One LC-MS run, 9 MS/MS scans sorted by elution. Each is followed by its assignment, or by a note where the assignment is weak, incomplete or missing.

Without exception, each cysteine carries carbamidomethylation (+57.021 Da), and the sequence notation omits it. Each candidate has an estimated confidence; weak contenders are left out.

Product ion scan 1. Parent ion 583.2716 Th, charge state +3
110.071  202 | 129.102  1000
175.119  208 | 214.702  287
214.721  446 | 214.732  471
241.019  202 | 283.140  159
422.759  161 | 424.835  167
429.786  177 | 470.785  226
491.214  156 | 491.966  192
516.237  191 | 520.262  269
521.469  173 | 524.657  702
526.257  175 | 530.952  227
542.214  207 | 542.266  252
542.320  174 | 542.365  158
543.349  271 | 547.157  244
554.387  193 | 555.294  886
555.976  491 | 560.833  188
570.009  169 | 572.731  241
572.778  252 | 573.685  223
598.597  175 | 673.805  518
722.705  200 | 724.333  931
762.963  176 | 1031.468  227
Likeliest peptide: GDKTSDLSSEAHCGKR
Certainty: 90%
Mass error: -1.5 ppm
Cleavages seen: 6 of 15
Neutral mass: 1746.793 Da
Fragment annotation: {"110.071": "imm H", "175.119": "y1", "283.140": "b3-H2O", "516.237": "y9 2+", "520.262": "y4", "572.778": "y10 2+", "673.805": "y12 2+", "724.333": "y13 2+", "1031.468": "y9"}

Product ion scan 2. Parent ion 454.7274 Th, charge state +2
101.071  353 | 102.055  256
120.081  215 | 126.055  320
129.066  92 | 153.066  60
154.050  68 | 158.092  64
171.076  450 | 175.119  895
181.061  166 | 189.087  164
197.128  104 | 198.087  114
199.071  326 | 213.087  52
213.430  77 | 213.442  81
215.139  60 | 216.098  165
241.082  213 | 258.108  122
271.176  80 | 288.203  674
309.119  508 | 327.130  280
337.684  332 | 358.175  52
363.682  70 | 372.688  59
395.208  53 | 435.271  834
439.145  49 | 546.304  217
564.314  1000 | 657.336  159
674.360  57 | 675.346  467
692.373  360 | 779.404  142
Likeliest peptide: ESQEFLR
Certainty: 99%
Mass error: +0.3 ppm
Cleavages seen: 6 of 6
Neutral mass: 907.440 Da
Fragment annotation: {"101.071": "imm Q", "102.055": "a1", "120.081": "imm F", "158.092": "y1-NH3", "175.119": "y1", "189.087": "a2", "198.087": "SQ-H2O internal", "199.071": "b2-H2O", "216.098": "SQ internal", "258.108": "QE internal", "271.176": "y2-NH3", "288.203": "y2", "327.130": "b3-H2O", "337.684": "y5-H2O 2+", "435.271": "y3", "546.304": "y4-H2O", "564.314": "y4", "674.360": "y5-H2O", "675.346": "y5-NH3", "692.373": "y5", "779.404": "y6"}

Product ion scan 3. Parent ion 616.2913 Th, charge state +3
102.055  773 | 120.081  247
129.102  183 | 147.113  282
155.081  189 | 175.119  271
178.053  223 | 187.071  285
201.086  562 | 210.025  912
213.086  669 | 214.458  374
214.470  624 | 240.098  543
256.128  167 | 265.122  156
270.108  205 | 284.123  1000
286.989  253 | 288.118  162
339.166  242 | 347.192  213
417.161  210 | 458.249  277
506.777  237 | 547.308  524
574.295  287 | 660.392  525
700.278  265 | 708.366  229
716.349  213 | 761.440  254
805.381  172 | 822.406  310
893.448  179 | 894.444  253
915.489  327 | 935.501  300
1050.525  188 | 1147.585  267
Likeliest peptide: ESAEPGEPDSSTLSLAEK
Certainty: 99%
Mass error: +2.2 ppm
Cleavages seen: 10 of 17
Neutral mass: 1845.852 Da
Fragment annotation: {"102.055": "a1", "129.102": "y1-H2O", "147.113": "y1", "270.108": "b3-H2O", "284.123": "EPG internal", "288.118": "b3", "347.192": "y3", "417.161": "b4", "547.308": "y5", "574.295": "y11 2+", "660.392": "y6", "700.278": "b7", "761.440": "y7", "935.501": "y9", "1050.525": "y10", "1147.585": "y11"}

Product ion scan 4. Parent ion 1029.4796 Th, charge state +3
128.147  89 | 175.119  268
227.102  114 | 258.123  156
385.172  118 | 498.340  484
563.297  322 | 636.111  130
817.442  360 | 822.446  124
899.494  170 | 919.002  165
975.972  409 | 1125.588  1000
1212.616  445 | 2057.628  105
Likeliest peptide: WALSTEDANASDPSAEGTASPESDAQPLIR
Certainty: 60%
Neutral mass: 3085.417 Da
Fragment annotation: {"175.119": "y1", "227.102": "PE internal", "258.123": "b2", "385.172": "PSAE internal", "498.340": "y4", "563.297": "y10 2+", "899.494": "y8", "1125.588": "y10", "1212.616": "y11"}

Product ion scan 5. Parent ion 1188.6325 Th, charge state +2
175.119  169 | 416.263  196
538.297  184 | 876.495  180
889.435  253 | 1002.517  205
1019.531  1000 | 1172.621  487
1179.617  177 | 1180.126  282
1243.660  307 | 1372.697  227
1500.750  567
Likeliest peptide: (-17.03)-QKVPAQQLQEAGILSQEELQR
Certainty: 90%
Mass error: +2.5 ppm
Cleavages seen: 9 of 20
Neutral mass: 2375.250 Da
Fragment annotation: {"175.119": "y1", "416.263": "y3", "538.297": "PAQQL internal", "876.495": "b8", "889.435": "y7", "1002.517": "y8", "1019.531": "y18 2+", "1172.621": "y10", "1179.617": "prec-H2O 2+", "1180.126": "prec-NH3 2+", "1243.660": "y11", "1372.697": "y12", "1500.750": "y13"}

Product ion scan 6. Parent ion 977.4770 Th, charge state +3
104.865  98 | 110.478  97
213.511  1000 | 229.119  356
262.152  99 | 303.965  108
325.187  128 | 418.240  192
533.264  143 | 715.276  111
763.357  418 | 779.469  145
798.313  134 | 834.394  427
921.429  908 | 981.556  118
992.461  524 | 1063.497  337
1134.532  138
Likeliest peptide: EVLPLNITTPEETEETAAASATEDGVSR
Certainty: 90%
Mass error: +1.8 ppm
Cleavages seen: 12 of 27
Neutral mass: 2929.409 Da
Fragment annotation: {"229.119": "b2", "262.152": "y2", "325.187": "PLN internal", "418.240": "y4", "533.264": "y5", "715.276": "PEETEE internal", "763.357": "y7", "779.469": "b7", "834.394": "y8", "921.429": "y9", "981.556": "b9", "992.461": "y10", "1063.497": "y11", "1134.532": "y12"}

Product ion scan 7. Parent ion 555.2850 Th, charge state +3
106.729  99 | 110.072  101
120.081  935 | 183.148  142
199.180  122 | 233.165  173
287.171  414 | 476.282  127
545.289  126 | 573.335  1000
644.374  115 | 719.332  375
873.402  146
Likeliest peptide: QSM(+15.99)VNSLPAFPTDIK
Certainty: 45%
Neutral mass: 1662.833 Da
Fragment annotation: {"120.081": "imm F", "287.171": "y5 2+", "573.335": "y5", "873.402": "b8"}

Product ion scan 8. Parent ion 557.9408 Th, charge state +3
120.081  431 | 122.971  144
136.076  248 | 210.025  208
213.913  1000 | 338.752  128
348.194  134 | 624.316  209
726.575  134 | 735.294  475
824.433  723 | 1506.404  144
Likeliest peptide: DPYSGNTISLFQAMK
Certainty: 60%
Neutral mass: 1670.801 Da
Fragment annotation: {"120.081": "imm F", "136.076": "imm Y", "348.194": "SLF internal", "624.316": "y5", "735.294": "b7", "824.433": "y7"}

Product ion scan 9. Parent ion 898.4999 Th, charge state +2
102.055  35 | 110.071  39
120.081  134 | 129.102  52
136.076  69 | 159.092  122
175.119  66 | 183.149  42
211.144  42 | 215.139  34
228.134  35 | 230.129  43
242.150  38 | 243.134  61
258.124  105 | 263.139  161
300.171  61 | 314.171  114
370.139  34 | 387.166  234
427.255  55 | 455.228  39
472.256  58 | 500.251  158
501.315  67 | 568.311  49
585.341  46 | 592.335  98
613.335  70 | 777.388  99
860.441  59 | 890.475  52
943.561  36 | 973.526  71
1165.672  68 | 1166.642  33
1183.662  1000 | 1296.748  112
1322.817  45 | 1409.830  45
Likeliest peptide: WAGKGLLGCNIIPLQR
Certainty: 85%
Mass error: -4.1 ppm
Cleavages seen: 4 of 15
Neutral mass: 1794.985 Da
Fragment annotation: {"159.092": "imm W", "175.119": "y1", "183.149": "IP-CO internal", "211.144": "IP internal", "228.134": "NI internal", "230.129": "a2", "242.150": "LQ internal", "258.124": "b2", "592.335": "y10 2+", "1166.642": "y10-NH3", "1183.662": "y10", "1296.748": "y11"}

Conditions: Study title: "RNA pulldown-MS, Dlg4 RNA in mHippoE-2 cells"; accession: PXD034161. Sample origin: Mus musculus. Recorded for this sample: strain: mHippoE-2; material: hippocampal cell line lysate; extract: RNA pulldown, streptavidin-agarose, biotin elution. Digest: trypsin. Acquisition was done on Q Exactive HF.